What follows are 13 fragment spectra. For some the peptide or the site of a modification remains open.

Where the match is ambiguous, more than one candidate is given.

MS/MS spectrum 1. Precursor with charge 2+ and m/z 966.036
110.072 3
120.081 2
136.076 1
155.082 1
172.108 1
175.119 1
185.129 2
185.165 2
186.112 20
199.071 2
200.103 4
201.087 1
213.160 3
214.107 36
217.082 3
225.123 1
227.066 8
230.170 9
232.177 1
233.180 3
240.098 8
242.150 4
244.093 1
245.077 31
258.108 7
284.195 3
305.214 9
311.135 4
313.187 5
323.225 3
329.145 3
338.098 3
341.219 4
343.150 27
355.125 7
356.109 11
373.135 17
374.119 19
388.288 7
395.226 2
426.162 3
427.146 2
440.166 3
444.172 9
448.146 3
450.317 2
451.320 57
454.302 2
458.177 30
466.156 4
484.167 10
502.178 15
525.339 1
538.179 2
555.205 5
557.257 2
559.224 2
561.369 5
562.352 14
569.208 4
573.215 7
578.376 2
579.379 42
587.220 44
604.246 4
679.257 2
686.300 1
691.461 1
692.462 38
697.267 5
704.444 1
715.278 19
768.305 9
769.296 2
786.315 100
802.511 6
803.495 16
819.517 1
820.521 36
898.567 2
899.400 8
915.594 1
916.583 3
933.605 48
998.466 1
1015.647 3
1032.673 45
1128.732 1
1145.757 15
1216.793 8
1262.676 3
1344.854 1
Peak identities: nothing assigned
Shortlist: no confident match
Observed mass: 1930.057 Da

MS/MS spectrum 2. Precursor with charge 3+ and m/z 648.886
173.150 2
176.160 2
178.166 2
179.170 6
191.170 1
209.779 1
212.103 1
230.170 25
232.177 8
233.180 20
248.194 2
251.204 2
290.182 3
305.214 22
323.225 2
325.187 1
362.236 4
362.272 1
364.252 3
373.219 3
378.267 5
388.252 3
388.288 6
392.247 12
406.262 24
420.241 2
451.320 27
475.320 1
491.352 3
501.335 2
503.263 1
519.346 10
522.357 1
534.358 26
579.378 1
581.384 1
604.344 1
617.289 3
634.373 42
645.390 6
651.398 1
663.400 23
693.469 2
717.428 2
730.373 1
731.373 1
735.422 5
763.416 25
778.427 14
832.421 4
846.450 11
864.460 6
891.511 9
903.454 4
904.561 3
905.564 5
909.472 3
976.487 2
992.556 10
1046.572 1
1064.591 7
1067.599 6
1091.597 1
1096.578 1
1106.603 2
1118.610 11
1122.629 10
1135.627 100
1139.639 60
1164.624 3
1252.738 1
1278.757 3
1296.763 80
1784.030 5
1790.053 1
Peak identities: nothing assigned
Shortlist: no reliable match
Observed mass: 1943.636 Da

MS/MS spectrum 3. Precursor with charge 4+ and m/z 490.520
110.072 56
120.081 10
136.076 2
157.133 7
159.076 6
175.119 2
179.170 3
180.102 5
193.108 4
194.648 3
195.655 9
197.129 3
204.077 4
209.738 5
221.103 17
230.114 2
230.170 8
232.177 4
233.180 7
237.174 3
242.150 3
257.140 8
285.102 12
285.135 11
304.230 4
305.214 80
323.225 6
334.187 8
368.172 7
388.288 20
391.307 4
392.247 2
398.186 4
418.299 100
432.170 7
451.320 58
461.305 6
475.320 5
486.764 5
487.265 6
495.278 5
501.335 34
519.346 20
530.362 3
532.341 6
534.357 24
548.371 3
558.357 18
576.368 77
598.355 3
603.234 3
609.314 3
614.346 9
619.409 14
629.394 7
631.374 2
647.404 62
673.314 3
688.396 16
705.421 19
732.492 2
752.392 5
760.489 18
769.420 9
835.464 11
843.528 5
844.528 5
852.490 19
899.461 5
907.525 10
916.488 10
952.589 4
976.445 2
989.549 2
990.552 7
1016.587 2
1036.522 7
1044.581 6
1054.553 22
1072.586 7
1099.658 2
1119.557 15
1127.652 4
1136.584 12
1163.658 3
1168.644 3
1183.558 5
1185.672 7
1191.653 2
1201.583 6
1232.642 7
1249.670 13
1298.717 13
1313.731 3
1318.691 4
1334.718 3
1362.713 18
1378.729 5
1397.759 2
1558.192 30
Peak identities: nothing assigned
Shortlist: none found
Observed mass: 1958.051 Da

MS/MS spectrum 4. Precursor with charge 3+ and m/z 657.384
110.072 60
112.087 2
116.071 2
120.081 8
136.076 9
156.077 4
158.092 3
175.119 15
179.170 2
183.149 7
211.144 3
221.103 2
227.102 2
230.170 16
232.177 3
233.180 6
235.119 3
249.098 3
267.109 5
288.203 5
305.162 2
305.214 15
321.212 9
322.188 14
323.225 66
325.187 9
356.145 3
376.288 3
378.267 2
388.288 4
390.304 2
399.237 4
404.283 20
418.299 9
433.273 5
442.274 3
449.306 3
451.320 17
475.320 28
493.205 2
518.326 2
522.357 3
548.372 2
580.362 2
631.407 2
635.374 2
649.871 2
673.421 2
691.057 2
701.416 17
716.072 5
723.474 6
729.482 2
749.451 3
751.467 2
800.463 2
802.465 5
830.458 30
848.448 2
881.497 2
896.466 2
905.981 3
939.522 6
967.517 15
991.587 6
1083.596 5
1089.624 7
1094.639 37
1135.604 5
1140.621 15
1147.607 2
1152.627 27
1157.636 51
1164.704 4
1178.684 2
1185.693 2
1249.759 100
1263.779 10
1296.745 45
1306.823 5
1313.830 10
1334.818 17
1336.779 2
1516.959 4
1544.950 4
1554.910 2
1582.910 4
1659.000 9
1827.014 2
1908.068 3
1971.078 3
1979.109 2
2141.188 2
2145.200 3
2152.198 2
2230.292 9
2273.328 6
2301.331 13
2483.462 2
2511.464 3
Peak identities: nothing assigned
Shortlist: no peptide assigned
Observed mass: 1969.130 Da

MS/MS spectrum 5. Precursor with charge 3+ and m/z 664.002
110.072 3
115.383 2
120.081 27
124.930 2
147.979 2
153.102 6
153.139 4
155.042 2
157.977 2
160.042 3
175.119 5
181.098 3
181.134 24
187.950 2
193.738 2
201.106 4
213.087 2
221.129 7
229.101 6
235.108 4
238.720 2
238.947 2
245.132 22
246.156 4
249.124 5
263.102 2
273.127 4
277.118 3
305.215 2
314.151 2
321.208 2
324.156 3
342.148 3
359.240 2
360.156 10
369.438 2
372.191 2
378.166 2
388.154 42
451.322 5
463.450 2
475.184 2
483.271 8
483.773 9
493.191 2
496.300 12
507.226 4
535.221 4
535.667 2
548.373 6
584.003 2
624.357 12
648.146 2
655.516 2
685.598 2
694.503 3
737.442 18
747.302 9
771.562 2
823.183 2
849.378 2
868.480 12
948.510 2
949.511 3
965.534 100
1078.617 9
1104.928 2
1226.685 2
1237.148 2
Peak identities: nothing assigned
Shortlist: unknown
Observed mass: 1988.984 Da

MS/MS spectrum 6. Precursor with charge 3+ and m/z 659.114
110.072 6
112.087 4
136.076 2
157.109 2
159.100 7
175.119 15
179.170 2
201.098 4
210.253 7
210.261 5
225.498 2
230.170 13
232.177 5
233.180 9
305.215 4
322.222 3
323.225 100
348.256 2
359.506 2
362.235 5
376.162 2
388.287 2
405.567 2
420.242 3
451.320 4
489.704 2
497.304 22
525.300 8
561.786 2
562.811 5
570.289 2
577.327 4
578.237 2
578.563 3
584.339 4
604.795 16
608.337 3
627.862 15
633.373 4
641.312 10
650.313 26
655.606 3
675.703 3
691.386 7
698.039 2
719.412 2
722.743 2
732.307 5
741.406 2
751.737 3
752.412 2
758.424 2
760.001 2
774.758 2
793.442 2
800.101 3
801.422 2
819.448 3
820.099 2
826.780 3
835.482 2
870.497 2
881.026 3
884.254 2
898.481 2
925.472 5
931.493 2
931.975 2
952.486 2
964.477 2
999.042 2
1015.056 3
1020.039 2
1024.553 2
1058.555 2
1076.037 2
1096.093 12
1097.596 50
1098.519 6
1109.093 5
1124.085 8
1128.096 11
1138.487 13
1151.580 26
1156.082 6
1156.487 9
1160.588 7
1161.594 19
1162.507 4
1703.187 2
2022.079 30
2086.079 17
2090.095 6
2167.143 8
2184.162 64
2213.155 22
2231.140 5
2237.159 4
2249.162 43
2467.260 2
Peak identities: nothing assigned
Shortlist: not identified
Observed mass: 1974.320 Da

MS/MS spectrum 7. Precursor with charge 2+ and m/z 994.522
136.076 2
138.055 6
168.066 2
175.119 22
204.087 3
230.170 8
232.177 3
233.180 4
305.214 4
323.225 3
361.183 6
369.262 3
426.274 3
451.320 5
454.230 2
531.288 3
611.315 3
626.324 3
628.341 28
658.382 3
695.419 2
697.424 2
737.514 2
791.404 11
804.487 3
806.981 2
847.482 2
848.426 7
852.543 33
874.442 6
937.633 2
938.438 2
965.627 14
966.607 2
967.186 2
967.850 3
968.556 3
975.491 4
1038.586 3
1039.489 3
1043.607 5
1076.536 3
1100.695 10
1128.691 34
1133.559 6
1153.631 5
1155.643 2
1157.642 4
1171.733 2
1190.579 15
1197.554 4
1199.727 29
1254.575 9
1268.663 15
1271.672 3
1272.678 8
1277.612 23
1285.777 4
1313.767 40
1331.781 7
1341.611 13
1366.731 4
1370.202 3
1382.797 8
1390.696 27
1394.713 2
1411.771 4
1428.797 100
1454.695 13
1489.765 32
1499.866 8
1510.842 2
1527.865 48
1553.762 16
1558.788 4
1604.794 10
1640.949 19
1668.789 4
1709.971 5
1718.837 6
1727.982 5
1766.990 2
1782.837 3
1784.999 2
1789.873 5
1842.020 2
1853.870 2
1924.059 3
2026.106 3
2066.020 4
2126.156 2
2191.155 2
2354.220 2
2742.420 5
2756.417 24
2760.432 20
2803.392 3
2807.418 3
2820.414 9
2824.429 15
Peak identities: nothing assigned
Shortlist: no confident match
Observed mass: 1987.029 Da

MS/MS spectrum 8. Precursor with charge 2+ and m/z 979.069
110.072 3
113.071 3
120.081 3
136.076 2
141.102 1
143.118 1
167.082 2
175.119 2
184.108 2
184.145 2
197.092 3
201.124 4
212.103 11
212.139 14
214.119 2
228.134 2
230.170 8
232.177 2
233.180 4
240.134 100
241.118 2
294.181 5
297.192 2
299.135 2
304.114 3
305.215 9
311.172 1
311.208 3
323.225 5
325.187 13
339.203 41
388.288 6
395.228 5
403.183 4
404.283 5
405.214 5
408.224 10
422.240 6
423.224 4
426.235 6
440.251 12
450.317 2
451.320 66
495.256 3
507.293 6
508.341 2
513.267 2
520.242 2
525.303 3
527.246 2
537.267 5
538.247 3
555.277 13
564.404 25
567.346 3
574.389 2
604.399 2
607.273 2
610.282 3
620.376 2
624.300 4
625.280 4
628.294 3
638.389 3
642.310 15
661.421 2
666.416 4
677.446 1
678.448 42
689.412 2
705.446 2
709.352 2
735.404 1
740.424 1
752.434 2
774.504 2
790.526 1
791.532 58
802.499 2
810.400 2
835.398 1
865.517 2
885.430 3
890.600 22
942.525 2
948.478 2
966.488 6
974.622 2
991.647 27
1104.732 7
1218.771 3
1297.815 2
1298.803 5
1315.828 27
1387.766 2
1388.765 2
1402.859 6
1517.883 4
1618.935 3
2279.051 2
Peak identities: nothing assigned
Shortlist: no confident match
Observed mass: 1956.123 Da

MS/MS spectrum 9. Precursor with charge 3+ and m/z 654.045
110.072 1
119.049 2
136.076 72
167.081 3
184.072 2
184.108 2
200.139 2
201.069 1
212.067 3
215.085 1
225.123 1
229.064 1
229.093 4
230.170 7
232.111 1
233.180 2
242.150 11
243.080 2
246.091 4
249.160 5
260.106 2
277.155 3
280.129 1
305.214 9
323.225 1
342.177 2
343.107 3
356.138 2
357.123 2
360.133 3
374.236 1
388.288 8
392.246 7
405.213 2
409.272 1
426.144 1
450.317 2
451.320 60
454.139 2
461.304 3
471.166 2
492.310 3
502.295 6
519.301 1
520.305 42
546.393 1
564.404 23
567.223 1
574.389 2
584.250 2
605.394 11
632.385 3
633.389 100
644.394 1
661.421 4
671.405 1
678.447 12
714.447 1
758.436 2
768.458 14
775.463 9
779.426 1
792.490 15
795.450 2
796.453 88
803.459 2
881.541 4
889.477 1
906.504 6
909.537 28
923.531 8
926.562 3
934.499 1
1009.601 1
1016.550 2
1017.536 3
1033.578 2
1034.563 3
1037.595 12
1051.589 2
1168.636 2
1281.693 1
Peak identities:
451.320 → y1
564.404 → y2
678.447 → y3
792.490 → y4
923.531 → y5
1051.589 → y6
392.246 → b1
520.305 → b2
633.389 → b3
796.453 → b4
909.537 → b5
1037.595 → b6
1168.636 → b7
546.393 → y2-18
661.421 → y3-17
775.463 → y4-17
906.504 → y5-17
1034.563 → y6-17
502.295 → b2-18
779.426 → b4-17
492.310 → a2
605.394 → a3
768.458 → a4
881.541 → a5
1009.601 → a6
229.093 → NN internal
232.111 → QM-28 internal
242.150 → QL internal
246.091 → MN internal
249.160 → LY-28 internal
260.106 → QM internal
277.155 → LY internal
342.177 → NNL internal
360.133 → MNN internal
405.213 → QLY internal
136.076 → Imm-Y
305.214 → intact tag
Shortlist:
1) (tmtpro)-SQLYLQMNNLK(tmtpro) (probable, 90%)
Explained intensity: 87%
Observed mass: 1959.113 Da

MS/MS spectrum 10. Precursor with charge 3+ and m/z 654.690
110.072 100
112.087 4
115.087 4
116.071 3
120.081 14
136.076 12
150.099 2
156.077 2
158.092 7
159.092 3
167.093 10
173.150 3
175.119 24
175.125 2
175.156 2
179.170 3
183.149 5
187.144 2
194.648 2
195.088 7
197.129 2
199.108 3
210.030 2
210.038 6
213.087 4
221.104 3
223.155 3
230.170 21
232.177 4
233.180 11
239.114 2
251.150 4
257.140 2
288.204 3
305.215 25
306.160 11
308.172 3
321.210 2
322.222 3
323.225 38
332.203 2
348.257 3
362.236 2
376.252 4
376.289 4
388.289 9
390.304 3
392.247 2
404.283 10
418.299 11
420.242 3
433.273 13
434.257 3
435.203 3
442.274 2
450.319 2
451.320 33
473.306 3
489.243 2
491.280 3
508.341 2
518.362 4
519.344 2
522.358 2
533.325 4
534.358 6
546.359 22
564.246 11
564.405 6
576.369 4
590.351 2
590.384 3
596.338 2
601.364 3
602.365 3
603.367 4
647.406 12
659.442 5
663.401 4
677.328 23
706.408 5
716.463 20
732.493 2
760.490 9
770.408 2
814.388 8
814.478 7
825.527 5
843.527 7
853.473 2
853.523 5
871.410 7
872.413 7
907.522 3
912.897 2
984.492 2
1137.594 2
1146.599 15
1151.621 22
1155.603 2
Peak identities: nothing assigned
Shortlist: unidentified
Observed mass: 1961.048 Da

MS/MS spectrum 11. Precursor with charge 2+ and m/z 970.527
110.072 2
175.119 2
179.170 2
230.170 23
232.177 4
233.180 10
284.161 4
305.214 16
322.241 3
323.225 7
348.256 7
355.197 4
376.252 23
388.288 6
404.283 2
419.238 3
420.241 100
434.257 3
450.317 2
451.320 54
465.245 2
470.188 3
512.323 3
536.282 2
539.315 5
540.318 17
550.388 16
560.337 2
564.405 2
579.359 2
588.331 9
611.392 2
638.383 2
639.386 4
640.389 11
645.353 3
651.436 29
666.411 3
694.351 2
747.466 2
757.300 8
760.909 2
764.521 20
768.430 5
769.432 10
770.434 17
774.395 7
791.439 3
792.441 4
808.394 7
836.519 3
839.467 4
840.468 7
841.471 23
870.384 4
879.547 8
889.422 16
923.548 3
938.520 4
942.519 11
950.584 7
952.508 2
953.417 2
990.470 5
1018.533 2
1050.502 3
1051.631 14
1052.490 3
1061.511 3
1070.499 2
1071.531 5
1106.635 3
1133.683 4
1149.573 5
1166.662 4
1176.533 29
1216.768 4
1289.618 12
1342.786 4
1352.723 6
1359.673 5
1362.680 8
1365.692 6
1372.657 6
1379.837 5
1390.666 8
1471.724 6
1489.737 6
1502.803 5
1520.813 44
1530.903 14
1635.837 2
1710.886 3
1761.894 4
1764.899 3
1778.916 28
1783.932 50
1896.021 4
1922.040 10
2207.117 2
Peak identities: nothing assigned
Shortlist: unknown
Observed mass: 1939.039 Da

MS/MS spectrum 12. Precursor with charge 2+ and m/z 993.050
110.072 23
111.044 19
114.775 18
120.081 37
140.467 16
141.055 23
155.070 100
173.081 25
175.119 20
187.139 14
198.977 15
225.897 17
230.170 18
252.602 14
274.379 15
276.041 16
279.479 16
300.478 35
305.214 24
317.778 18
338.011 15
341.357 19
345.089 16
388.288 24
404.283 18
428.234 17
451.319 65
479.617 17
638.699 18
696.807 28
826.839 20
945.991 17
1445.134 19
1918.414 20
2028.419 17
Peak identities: nothing assigned
Shortlist: none found
Observed mass: 1984.085 Da

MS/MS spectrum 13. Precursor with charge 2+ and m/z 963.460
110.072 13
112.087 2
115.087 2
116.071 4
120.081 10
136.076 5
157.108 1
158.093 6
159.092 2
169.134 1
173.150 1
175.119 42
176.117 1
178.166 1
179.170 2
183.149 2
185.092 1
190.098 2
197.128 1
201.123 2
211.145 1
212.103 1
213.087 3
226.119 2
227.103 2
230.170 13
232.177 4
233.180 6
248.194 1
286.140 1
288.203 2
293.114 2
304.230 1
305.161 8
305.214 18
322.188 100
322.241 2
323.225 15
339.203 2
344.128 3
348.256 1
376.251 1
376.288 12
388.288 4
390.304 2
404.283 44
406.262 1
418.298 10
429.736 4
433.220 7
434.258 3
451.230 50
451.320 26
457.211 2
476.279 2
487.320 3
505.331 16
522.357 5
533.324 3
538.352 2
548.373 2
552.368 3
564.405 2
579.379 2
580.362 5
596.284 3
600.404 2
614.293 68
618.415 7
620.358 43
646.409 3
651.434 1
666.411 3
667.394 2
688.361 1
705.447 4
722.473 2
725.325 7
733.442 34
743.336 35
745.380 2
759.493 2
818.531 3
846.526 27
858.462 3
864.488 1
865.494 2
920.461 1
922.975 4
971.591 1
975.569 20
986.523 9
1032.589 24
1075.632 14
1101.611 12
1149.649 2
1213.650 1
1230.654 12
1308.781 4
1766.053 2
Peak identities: nothing assigned
Shortlist: unidentified
Observed mass: 1924.905 Da

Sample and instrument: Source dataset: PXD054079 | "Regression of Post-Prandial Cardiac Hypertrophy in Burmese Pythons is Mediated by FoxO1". Sample origin: Python bivittatus. The study asks how post-prandial cardiac hypertrophy in Burmese pythons regresses during fasting after a meal. Python ventricular tissue from several feeding timepoints (2 pythons per timepoint, 2 preparations per ventricle) was profiled by TMT-based proteomics alongside transcriptomics, and FoxO1 function was tested in cultured cardiomyocytes treated with post-fed python plasma. enzyme=trypsin. Run on Q Exactive HF-X. Peaks come from MaxQuant's processed lists, in which most multiply charged fragments are given as 1+.